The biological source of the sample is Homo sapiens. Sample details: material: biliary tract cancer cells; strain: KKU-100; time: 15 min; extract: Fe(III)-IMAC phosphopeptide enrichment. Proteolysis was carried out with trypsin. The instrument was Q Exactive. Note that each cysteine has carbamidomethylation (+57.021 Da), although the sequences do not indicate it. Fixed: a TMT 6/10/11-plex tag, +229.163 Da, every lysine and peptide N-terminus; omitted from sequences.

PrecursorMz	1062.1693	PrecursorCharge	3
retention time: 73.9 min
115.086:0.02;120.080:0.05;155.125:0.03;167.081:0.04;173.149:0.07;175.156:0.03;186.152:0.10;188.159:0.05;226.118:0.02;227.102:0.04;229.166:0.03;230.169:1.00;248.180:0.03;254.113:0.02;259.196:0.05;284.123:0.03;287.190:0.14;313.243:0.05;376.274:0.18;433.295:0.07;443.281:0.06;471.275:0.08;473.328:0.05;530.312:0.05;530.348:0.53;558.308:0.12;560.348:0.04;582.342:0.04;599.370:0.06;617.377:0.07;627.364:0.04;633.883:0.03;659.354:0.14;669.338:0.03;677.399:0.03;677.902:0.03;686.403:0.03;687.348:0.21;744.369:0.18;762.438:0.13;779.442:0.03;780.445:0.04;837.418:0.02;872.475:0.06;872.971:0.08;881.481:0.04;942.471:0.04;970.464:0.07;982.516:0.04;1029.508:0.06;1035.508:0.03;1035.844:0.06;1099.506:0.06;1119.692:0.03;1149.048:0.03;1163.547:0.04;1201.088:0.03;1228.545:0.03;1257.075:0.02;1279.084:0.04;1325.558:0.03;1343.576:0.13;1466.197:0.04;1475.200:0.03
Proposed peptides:
1. GPSSEGPEEEDGEGFSFKYS(ph)PGK [0.95]
Elemental formula: C129[13C]12H210N28[15N]3O50P
Intensity explained: 77%
Bond coverage: 12 of 22
Taxon: Homo sapiens
Observed mass: 3183.486 Da
Stretches of unproven order: P2-S3, P7-E8, G12-S20
What each peak is:
intact tag	230.169
y3	530.348
b5	687.348
y1	376.274
b6	744.369
b1	287.190
a5	659.354
y5-H3PO4	762.438
b11	1343.576
b4	558.308
b3	471.275
y12-H3PO4(2+)+i	872.971
b8	970.464
y2	433.295
a3	443.281
b9	1099.506
y12-H3PO4(2+)	872.475
y4-H3PO4	599.370
p-H3PO4(3+)	1029.508
a1	259.196
a4	530.312
immonium F	120.080
y6-H3PO4(2+)	560.348
a8	942.471
b20-H3PO4(2+)	1279.084
internal-PE	227.102
y7-H3PO4(2+)	633.883
b10	1228.545
y10-H3PO4(2+)	779.442
internal-EGP	284.123
b11-H2O	1325.558
y8-H3PO4(2+)+i	677.902
y6-H3PO4	1119.692
b5-H2O	669.338
y8-H3PO4(2+)	677.399